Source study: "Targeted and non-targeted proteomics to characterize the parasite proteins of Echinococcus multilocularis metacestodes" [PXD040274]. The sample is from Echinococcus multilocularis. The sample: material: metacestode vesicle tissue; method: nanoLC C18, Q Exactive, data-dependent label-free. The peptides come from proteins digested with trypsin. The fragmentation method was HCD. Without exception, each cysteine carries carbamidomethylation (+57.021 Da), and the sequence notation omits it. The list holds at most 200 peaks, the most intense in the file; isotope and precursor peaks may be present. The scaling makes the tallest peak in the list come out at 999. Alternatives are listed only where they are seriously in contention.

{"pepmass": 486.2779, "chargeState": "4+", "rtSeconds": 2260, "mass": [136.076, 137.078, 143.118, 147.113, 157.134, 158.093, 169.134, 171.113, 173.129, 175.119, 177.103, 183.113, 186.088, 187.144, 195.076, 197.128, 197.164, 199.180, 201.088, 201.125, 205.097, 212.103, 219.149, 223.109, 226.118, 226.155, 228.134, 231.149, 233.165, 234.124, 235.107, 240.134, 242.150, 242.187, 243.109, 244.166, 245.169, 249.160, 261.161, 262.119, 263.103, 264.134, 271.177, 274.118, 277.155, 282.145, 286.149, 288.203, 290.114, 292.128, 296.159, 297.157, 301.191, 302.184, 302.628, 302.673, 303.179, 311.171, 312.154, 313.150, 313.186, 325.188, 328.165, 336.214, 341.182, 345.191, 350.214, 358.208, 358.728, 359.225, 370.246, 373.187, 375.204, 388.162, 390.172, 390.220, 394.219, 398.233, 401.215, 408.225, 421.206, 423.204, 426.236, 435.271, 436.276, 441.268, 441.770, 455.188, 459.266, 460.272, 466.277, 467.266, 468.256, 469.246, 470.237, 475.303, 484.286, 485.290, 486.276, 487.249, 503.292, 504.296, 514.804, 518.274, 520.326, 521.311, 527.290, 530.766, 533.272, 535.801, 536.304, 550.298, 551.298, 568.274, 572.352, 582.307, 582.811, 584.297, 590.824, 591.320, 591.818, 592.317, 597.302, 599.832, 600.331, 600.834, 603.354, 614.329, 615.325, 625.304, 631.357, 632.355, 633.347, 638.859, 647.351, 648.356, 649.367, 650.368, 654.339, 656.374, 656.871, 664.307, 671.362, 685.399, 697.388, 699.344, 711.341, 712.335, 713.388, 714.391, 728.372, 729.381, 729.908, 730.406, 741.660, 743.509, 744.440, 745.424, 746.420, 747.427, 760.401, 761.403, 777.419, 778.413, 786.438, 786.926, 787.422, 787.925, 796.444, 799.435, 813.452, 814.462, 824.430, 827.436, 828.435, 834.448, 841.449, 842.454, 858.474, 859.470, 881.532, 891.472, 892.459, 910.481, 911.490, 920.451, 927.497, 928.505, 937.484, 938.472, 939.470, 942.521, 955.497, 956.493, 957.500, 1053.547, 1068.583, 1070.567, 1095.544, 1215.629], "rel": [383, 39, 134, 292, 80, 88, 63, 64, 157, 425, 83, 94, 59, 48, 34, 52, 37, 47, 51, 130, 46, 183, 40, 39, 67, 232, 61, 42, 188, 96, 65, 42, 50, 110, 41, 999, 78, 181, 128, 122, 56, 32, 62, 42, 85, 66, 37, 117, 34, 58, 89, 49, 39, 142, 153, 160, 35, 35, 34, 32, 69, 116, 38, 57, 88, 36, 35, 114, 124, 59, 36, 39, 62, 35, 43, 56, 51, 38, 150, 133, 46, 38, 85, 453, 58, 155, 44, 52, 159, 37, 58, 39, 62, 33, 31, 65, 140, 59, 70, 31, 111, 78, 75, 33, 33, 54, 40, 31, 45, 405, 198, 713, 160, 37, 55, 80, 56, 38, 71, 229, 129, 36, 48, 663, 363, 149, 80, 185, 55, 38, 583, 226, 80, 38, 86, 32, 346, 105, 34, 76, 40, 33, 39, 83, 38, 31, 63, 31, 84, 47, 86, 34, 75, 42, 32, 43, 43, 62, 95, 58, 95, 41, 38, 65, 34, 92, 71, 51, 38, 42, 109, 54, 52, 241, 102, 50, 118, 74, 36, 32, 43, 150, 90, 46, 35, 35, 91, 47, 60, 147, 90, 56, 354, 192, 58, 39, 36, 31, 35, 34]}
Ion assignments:
m/z 244.166: y2
m/z 599.832: y10 2+
m/z 631.357: b6
m/z 535.801: y9 2+
m/z 600.331: y10 2+ isotope
m/z 147.113: y1
m/z 226.155: y2-H2O
m/z 591.320: y10-NH3 2+
m/z 632.355: b6 isotope
m/z 536.304: y9 2+ isotope
m/z 614.329: b6-NH3
m/z 600.834: y10 2+ 2nd isotope
m/z 484.286: b5
m/z 591.818: y10-NH3 2+ isotope
m/z 841.449: b15-NH3 2+
m/z 325.188: internal INP
m/z 358.208: y3
m/z 786.926: y13 2+
m/z 341.182: y3-NH3
m/z 245.169: y2 isotope
m/z 656.374: y11 2+
m/z 729.908: y12 2+
m/z 787.422: y13 2+ isotope
m/z 590.824: y10-H2O 2+
m/z 486.276: parent 4+
m/z 778.413: y13-NH3 2+
m/z 375.204: internal NFL
m/z 485.290: b5 isotope
m/z 466.277: b5-H2O
m/z 787.925: y13 2+ 2nd isotope
m/z 242.150: b3
m/z 744.440: b7
m/z 730.406: y12 2+ isotope
m/z 527.290: y9-NH3 2+
m/z 656.871: y11 2+ isotope
m/z 467.266: b5-NH3
m/z 592.317: y10-NH3 2+ 2nd isotope
m/z 370.246: b4
Possible sequences: {"GAIKNFLQSLRENINPK": 0.99}
Monoisotopic mass: 1941.0796 Da; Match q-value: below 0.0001; Taxon: Echinococcus multilocularis; Neutral mass: 1941.082 Da; Residues the ladder does not order: G1-I3, S9-I14